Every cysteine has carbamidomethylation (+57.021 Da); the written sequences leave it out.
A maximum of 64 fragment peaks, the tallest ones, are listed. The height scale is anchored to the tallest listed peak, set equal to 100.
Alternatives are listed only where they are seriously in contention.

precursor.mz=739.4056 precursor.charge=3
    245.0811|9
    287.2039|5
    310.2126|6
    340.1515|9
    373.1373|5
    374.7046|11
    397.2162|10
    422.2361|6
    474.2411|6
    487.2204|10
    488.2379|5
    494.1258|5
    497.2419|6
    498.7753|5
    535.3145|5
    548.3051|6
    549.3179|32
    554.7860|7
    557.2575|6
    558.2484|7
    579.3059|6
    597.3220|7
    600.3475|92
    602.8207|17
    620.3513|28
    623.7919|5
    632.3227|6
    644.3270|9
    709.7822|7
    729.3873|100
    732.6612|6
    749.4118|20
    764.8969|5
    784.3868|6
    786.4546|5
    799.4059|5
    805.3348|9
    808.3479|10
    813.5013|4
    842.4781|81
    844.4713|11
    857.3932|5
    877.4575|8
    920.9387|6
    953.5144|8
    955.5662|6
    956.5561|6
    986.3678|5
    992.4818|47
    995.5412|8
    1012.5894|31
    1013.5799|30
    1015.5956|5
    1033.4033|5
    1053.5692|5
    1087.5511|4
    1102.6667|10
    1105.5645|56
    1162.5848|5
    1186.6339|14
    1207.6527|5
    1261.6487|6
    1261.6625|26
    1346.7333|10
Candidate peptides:
- HAAGVLAQEDLVGLLEPINTR (confidence 0.99)
Precursor mass error: -0.5 ppm | Bonds covered: 11 of 20 | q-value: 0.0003 | Protein's organism: Homo sapiens | Precursor neutral mass: 2215.195 Da
Annotation: 729.39 is y6, 600.35 is y5, 842.48 is y7, 1105.56 is b11, 992.48 is b10, 549.32 is b6, 1012.59 is y9, 620.35 is b7, 602.82 is b12^2, 1186.63 is b12-18, 374.70 is b8^2, 877.46 is b9, 995.54 is y9-17, 955.57 is y8, 1261.65 is b13, 488.24 is b10-17^2, 373.14 is QED internal, 1087.55 is b11-18

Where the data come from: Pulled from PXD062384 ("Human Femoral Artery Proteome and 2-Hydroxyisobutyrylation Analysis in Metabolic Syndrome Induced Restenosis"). The sample is from Homo sapiens. The sample was digested using trypsin. Mass spectrometer used: timsTOF Pro. Fragments with a clear isotope pattern were recalculated as singly charged ions.